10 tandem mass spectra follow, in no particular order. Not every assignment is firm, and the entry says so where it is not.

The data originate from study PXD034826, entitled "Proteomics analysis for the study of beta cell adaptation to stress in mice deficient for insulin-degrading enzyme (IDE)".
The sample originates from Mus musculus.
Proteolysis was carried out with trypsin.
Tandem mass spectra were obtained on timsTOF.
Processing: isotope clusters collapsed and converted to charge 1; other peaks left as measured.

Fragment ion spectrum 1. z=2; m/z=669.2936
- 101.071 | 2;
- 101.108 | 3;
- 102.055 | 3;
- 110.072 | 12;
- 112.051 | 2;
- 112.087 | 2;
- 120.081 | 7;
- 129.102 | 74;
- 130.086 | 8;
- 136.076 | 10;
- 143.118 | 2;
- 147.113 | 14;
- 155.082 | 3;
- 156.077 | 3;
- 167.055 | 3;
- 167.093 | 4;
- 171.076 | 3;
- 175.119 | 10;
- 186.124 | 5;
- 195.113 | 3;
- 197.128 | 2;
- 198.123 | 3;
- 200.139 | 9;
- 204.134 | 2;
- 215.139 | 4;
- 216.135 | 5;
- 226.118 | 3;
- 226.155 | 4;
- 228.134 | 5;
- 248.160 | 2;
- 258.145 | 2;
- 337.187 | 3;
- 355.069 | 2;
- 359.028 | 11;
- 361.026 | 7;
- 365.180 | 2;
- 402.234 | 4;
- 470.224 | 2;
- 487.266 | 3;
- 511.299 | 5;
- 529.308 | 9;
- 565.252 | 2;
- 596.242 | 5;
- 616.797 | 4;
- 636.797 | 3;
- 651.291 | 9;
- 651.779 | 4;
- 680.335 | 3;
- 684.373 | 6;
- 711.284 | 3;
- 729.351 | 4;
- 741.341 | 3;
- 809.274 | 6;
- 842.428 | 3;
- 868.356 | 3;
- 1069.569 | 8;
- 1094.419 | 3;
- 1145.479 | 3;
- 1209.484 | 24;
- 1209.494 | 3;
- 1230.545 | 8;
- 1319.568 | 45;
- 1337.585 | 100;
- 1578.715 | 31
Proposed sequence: KPEDWDERPK, carrying a calcium ion in place of two protons (+37.947 Da) at an undetermined site
Estimated confidence: fairly high, 90%
What each peak is:
- 147.113: y1
- 529.308: y4
- 868.356: y6
- 1209.484: y9
- 226.155: b2
- 470.224: b4
- 809.274: b6
- 1094.419: b8
- 596.242: b9^2+
- 129.102: y1-H2O
- 130.086: y1-NH3
- 511.299: y4-H2O
- 337.187: b3-H2O
- 101.108: a1
- 1337.585: p
- 102.055: immonium E
- 112.087: immonium R-NH3

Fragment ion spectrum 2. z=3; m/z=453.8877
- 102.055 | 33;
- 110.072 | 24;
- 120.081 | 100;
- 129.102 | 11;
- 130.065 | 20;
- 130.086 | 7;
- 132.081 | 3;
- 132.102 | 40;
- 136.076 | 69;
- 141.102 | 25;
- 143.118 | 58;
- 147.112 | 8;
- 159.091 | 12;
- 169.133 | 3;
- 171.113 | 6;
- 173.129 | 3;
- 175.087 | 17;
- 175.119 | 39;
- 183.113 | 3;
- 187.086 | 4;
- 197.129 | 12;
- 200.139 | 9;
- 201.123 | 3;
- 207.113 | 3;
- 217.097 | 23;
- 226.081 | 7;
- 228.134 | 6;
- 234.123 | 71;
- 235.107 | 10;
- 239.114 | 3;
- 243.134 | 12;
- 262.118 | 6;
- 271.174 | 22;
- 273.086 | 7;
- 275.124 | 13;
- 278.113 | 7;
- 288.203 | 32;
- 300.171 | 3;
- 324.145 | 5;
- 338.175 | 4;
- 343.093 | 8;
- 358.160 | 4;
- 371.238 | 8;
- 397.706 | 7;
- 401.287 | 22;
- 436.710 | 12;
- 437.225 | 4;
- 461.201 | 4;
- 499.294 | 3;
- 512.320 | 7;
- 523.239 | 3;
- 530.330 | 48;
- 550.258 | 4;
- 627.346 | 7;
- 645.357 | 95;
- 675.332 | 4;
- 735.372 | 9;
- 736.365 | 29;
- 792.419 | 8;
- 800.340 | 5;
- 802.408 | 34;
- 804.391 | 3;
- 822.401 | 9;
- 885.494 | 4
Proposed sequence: IWHHTFYNEL
Estimated confidence: medium, 80%
What each peak is:
- 132.102: y1
- 300.171: b2
- 437.225: b3
- 675.332: b5
- 338.175: b5^2+
- 822.401: b6
- 550.258: b8^2+
- 243.134: y2-H2O
- 358.160: y3-NH3
- 804.391: b6-H2O
- 461.201: int. WHH
- 523.239: int. HHTF
- 102.055: immonium E
- 110.072: immonium H
- 120.081: immonium F
- 136.076: immonium Y
- 159.091: immonium W

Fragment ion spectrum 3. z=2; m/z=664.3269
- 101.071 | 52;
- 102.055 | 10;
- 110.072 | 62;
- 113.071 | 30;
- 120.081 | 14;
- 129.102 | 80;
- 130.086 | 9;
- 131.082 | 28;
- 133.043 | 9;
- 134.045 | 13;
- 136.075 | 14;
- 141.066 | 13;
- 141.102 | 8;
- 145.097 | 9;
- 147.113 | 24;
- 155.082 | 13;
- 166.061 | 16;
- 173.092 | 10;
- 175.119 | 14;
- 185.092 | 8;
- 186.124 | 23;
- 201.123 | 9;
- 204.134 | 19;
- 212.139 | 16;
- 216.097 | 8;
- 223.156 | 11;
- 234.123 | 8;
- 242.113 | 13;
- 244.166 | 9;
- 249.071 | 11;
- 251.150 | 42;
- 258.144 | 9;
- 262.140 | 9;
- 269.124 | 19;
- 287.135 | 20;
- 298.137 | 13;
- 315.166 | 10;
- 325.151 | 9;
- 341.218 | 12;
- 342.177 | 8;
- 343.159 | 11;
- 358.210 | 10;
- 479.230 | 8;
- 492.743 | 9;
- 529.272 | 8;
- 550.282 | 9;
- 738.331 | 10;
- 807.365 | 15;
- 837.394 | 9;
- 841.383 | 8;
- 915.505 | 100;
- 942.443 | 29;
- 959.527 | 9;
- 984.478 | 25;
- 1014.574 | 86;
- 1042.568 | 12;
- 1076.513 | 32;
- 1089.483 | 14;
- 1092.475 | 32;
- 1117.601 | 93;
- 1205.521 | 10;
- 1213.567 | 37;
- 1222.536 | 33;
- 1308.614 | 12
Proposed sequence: ATNVTYQAHHVS
Estimated confidence: fairly high, 85%
Mods: none
Calculated monoisotopic mass: 1326.6317 Da
Precursor mass error: +5.7 ppm
Intensity explained: 18%
What each peak is:
- 342.177: y3
- 942.443: y8
- 173.092: b2
- 287.135: b3
- 155.082: b2-H2O
- 269.124: b3-H2O
- 145.097: a2
- 101.071: immonium Q
- 110.072: immonium H
- 136.075: immonium Y

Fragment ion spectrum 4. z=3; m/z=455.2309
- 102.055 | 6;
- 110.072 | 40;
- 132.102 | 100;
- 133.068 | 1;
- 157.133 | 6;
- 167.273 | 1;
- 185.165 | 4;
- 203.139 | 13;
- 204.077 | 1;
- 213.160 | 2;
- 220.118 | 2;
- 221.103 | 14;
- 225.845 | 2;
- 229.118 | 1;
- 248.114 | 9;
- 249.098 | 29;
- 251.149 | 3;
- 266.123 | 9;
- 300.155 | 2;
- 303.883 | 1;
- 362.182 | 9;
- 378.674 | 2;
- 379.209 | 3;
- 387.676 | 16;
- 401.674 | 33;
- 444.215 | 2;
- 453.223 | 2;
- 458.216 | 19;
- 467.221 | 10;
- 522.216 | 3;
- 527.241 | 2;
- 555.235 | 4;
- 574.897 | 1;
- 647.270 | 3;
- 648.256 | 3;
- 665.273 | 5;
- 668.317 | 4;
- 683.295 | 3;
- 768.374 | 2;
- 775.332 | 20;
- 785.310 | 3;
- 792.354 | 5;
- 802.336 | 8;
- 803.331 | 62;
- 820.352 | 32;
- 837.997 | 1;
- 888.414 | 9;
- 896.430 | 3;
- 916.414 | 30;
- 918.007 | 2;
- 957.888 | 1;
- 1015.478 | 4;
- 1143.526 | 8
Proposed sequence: unassigned

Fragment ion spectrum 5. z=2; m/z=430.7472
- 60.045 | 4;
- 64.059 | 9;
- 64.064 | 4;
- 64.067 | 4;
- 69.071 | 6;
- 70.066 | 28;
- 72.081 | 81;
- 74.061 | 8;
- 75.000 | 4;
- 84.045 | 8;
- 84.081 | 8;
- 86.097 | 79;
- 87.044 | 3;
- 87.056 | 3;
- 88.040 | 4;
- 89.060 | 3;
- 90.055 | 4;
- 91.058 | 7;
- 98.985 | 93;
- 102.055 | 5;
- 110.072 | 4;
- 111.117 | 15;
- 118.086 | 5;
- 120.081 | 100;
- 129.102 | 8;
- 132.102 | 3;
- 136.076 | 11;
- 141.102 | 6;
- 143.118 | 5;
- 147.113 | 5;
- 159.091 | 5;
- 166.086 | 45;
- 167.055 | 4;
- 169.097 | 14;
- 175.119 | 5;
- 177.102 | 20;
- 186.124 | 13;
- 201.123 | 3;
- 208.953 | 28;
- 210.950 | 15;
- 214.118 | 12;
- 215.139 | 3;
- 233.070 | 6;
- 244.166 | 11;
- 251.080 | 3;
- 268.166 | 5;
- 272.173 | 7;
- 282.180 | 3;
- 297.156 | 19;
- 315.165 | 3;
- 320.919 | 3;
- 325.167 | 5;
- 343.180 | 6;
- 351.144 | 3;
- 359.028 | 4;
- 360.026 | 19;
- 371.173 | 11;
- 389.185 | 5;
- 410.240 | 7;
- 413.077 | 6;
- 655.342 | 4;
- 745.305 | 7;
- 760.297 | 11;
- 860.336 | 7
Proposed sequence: not identified

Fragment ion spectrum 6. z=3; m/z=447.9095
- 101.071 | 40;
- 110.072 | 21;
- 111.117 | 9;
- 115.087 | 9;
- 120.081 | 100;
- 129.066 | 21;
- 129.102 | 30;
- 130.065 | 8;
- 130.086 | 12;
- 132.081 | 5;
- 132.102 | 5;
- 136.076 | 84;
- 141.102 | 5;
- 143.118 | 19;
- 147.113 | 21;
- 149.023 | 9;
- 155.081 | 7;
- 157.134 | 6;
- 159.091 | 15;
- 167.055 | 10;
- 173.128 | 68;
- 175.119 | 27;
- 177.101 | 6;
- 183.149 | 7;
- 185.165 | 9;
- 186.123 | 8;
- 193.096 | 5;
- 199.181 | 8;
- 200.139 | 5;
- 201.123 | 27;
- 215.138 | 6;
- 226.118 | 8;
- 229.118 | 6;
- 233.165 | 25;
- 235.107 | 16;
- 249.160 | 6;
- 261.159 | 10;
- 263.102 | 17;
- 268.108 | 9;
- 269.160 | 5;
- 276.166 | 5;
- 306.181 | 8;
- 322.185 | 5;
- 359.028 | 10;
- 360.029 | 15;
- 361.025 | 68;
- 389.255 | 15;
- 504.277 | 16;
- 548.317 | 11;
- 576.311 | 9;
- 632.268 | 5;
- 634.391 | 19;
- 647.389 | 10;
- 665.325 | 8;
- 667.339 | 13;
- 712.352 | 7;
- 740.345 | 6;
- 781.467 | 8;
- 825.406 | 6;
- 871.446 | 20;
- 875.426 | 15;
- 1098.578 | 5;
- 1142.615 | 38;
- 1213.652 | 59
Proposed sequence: unknown

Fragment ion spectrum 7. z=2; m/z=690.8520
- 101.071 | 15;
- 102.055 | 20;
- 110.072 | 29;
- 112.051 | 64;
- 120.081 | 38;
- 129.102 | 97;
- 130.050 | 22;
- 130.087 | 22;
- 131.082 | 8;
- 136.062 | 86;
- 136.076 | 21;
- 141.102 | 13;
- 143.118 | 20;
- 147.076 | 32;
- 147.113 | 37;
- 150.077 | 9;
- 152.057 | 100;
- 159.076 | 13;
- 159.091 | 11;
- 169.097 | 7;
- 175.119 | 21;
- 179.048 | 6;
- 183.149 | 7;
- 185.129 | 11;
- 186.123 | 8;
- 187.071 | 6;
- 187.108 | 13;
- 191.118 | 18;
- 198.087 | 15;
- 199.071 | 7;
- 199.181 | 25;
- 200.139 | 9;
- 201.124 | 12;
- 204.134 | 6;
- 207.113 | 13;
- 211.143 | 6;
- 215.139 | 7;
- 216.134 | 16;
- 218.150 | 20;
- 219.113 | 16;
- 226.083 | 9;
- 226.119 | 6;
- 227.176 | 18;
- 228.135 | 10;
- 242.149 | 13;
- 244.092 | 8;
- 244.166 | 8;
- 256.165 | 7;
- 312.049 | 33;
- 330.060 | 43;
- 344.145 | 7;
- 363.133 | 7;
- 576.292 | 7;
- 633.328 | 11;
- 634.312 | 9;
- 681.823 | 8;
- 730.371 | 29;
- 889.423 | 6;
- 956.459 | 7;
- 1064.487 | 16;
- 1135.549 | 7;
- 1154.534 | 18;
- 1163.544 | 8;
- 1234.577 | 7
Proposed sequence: LLATEQEDAAVAK with a sodium ion in place of a proton (+21.982 Da) (unlocalised)
Estimated confidence: low, 40%
What each peak is:
- 147.113: y1
- 218.150: y2
- 1154.534: y11
- 634.312: y12^2+
- 227.176: b2
- 1064.487: b10
- 129.102: y1-H2O
- 130.087: y1-NH3
- 200.139: y2-H2O
- 201.124: y2-NH3
- 199.181: a2
- 101.071: immonium Q
- 102.055: immonium E

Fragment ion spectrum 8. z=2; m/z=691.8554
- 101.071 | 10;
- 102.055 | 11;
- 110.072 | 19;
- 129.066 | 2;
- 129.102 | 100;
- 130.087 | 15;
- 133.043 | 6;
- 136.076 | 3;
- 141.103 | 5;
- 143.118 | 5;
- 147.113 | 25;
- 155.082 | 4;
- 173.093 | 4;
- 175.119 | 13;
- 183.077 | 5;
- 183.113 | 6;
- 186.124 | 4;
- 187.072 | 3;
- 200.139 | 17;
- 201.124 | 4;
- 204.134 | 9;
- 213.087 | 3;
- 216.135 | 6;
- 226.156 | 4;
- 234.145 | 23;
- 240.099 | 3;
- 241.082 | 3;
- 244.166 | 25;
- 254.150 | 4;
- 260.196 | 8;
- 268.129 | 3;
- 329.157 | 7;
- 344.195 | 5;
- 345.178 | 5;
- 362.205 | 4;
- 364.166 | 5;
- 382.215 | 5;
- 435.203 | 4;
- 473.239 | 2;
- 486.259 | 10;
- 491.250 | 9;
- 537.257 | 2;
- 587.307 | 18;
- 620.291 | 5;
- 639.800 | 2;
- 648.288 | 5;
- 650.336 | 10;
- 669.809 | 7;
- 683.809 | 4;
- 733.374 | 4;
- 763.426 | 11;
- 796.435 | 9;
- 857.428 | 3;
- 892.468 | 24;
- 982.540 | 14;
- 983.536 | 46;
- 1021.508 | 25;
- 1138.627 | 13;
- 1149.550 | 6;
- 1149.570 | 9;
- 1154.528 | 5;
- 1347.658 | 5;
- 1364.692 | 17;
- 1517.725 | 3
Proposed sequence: (+57.02)-RDHALLEEQSK
Estimated confidence: low, 60%
Could also be: RD(+57.02)HALLEEQSK (very low, 10%)
What each peak is under the best match:
- 147.113: y1
- 234.145: y2
- 362.205: y3
- 491.250: y4
- 620.291: y5
- 733.374: y6
- 329.157: b2
- 537.257: b4
- 650.336: b5
- 763.426: b6
- 382.215: b6^2+
- 892.468: b7
- 1021.508: b8
- 1149.570: b9
- 129.102: y1-H2O
- 130.087: y1-NH3
- 216.135: y2-H2O
- 344.195: y3-H2O
- 345.178: y3-NH3
- 473.239: y4-H2O
- 101.071: immonium Q
- 102.055: immonium E
- 110.072: immonium H

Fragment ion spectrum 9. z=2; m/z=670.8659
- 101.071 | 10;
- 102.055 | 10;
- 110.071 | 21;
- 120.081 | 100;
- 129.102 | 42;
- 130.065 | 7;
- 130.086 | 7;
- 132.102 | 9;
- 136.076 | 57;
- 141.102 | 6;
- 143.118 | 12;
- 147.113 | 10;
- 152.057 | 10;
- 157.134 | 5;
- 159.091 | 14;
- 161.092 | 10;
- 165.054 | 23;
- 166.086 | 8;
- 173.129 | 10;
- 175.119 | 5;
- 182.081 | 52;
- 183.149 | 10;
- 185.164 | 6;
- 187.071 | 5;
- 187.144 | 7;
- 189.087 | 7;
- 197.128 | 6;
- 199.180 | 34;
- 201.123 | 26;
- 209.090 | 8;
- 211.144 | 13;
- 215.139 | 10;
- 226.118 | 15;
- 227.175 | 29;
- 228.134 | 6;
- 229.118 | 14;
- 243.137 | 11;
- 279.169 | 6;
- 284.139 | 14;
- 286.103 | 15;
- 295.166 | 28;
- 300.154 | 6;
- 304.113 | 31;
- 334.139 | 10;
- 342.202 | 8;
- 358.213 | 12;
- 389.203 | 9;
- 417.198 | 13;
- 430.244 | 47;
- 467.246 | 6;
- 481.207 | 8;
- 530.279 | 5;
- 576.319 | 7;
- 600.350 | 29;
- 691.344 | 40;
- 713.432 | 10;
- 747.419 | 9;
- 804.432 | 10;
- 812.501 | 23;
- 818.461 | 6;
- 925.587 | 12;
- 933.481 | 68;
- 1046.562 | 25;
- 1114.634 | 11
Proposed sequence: NKPLFFADILY
Estimated confidence: high, 98%
Mods: none
Calculated monoisotopic mass: 1339.7176 Da
Precursor mass error: -0.3 ppm
Intensity explained: 44%
What each peak is:
- 182.081: y1
- 295.166: y2
- 600.350: b5
- 747.419: b6
- 818.461: b7
- 933.481: b8
- 467.246: b8^2+
- 1046.562: b9
- 226.118: b2-NH3
- 300.154: int. ADI
- 334.139: int. FAD
- 342.202: int. DIL
- 358.213: int. PLF
- 481.207: int. FFAD
- 576.319: int. PLFFA
- 691.344: int. PLFFAD
- 120.081: immonium F
- 136.076: immonium Y

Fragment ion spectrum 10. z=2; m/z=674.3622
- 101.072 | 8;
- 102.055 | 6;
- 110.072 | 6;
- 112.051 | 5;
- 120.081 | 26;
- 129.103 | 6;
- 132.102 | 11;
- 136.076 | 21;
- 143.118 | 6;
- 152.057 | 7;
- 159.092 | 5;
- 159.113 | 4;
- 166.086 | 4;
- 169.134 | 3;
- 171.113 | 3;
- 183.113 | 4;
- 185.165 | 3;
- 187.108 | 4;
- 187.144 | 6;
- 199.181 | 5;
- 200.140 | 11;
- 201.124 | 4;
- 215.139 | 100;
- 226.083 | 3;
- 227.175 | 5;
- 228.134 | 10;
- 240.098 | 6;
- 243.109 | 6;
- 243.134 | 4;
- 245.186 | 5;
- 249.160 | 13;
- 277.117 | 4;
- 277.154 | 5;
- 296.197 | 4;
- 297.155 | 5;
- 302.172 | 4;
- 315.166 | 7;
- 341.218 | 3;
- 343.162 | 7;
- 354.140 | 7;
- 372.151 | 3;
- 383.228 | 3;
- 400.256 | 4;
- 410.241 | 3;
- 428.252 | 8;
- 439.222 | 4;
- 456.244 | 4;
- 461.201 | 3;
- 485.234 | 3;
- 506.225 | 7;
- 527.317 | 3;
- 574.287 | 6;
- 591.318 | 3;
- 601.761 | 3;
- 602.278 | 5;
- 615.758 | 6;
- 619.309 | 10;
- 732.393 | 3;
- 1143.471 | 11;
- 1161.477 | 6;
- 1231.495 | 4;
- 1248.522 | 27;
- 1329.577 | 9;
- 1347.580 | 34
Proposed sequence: LYDNLLEQNLI
Estimated confidence: fairly high, 90%
Mods: none
Calculated monoisotopic mass: 1346.7082 Da
Precursor mass error: +1.2 ppm
Intensity explained: 20%
What each peak is:
- 132.102: y1
- 245.186: y2
- 277.154: b2
- 506.225: b4
- 619.309: b5
- 732.393: b6
- 227.175: y2-H2O
- 341.218: y3-H2O
- 602.278: b5-NH3
- 249.160: a2
- 591.318: a5
- 101.072: immonium Q
- 102.055: immonium E
- 136.076: immonium Y